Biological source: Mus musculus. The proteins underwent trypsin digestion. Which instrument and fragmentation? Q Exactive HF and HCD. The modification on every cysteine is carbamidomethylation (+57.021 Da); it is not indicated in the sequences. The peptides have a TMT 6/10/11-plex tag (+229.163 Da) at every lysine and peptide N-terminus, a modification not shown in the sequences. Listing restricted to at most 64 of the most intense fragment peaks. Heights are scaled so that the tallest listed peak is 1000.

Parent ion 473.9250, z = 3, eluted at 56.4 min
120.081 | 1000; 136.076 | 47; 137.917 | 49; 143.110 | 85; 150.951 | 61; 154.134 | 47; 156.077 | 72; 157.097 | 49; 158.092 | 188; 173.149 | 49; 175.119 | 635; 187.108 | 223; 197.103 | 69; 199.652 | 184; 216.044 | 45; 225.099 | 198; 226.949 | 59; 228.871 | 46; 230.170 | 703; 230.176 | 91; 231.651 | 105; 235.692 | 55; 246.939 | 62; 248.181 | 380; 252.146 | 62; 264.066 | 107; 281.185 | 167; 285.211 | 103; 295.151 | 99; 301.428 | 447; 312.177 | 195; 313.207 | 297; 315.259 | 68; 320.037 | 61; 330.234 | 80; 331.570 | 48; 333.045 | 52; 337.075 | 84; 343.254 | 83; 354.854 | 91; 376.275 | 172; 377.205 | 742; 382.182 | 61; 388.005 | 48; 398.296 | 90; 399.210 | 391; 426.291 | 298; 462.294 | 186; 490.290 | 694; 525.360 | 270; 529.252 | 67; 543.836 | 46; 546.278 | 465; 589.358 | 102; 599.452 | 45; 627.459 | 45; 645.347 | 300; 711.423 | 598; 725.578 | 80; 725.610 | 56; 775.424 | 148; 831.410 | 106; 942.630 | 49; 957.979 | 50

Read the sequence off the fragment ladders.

Precursor neutral mass is 1418.753 Da (m/z 473.9250, charge state 3+).

We read the y series from the C-terminus, starting from water plus a proton (19.018):
y1 175.119: +156.101 = R
y2 312.177: +137.058 = H
y3 399.210: +87.033 = S
y4 546.278: +147.068 = F
y5 645.347: +99.069 = V
y ion 831.410: +186.063 = a gap (could be W, or A + D, or E + G, in either order)
From: last y ion; to: whole peptide (MH+); difference: 588.35 = a stretch that the mass alone does not identify

b series, N-terminal end first, starting from the mass of a proton (1.007):
b1 377.205: +376.198 = M(+15.99) with the terminal +229.16
b2 490.290: +113.085 = L/I
b3 589.358: +99.068 = V
b ion 775.424: +186.066 = a gap (could be W, or A + D, or E + G, in either order)

Result: M(+15.99)LV{186.066}VFSHR, incomplete where a mass is shown. I and L are not distinguished.

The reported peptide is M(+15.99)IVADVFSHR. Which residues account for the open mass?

186.066 = AD (calculated 186.064)
Whole peptide: calculated 1418.754 Da, measured 1418.753.

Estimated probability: 99%
Peak identities: 120.08 (F immonium), 158.09 (y1-NH3), 175.12 (y1), 197.10 (internal-SH-CO), 225.10 (internal-SH), 230.17 (intact tag), 295.15 (y2-NH3), 312.18 (y2), 377.21 (b1), 382.18 (y3-NH3), 399.21 (y3), 426.29 (b2-CH4SO), 462.29 (a2), 490.29 (b2), 525.36 (b3-CH4SO), 529.25 (y4-NH3), 546.28 (y4), 589.36 (b3), 645.35 (y5), 711.42 (b5-CH4SO), 775.42 (b5), 831.41 (y7)